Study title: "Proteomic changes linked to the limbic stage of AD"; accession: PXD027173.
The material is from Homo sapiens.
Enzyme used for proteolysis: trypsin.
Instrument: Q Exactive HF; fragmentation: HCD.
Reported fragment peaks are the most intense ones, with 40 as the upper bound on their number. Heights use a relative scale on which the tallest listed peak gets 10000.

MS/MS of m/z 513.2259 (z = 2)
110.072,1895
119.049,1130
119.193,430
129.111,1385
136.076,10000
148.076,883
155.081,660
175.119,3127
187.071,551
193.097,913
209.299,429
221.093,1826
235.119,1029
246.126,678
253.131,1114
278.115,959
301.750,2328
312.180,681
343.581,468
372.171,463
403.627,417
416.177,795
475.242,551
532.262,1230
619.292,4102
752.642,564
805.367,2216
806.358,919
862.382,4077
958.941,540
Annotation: H immonium = 110.072, Y immonium = 136.076, y1 = 175.119, internal GE = 187.071, a2 = 193.097, b2 = 221.093, b3 = 278.115, y2 = 312.180, y3 = 475.242, y4 = 532.262, y5 = 619.292, y7 = 805.367, y8 = 862.382
Assignment: YGGESGYHR
Certainty: 99%
Calculated monoisotopic mass: 1024.4363 Da
Precursor error: +1.0 ppm
From protein: Choline transporter-like protein 2 (SLC44A2, Q8IWA5)
Stretches of unproven order: none